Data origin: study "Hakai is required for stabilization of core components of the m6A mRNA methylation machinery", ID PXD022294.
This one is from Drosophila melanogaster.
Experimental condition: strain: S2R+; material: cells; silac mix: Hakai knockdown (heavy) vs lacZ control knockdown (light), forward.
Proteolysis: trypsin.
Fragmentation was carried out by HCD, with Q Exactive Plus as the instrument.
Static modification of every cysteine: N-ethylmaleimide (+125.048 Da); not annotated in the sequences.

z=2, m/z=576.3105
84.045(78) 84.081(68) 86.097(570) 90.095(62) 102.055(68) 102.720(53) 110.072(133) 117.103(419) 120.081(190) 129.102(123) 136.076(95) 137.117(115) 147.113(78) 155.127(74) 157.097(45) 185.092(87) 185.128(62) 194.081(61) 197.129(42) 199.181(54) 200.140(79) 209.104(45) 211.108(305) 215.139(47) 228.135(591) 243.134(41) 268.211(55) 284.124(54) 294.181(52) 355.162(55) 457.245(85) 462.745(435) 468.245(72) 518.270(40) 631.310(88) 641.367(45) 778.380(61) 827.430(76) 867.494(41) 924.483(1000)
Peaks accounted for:
y1 147.113
y2 294.181
y3 457.245
y5 641.367
y7 827.430
y8 924.483
y8(2+) 462.745
b2 228.135
y1-H2O 129.102
b2-NH3 211.108
a2 200.140
internal-AL 185.128
internal-PGE 284.124
internal-PGEA 355.162
internal-PGEAL 468.245
internal-PGEALY 631.310
immonium E-H2O 84.045
immonium K-NH3 84.081
immonium L/I 86.097
immonium E 102.055
immonium F 120.081
immonium Y 136.076
Best match: VQPGEALYFK, very high
Mods: none; Explained intensity: 74%; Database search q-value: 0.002; Taxon: Drosophila melanogaster; Measured neutral mass: 1150.606 Da